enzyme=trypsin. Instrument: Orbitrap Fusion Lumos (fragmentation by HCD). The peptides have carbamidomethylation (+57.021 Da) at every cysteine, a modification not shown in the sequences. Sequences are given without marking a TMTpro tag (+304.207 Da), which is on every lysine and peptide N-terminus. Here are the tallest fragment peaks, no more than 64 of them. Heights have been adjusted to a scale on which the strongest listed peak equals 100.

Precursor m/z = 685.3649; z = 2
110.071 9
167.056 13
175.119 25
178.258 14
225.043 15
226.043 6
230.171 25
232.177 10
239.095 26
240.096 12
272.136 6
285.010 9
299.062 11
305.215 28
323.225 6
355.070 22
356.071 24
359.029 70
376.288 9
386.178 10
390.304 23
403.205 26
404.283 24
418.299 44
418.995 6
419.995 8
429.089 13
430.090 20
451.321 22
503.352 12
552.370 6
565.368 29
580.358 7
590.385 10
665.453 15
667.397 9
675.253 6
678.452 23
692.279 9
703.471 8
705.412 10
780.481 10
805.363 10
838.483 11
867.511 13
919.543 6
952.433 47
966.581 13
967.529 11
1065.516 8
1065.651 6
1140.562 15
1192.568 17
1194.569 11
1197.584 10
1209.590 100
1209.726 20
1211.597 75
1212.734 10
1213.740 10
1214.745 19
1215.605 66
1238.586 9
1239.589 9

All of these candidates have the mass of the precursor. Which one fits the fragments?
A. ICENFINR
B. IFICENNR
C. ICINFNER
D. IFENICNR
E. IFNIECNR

B, which is IFICENNR.

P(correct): 99%
Annotation:
- 952.433: y7+
- 418.299: b1+
- 565.368: b2+
- 305.215: whole tag
- 403.205: y3+
- 175.119: y1+
- 678.452: b3+
- 390.304: a1+
- 967.529: b5+
- 838.483: b4+
- 386.178: y3-NH3+
- 805.363: y6+
- 692.279: y5+
- 272.136: y2-NH3+
- 675.253: y5-NH3+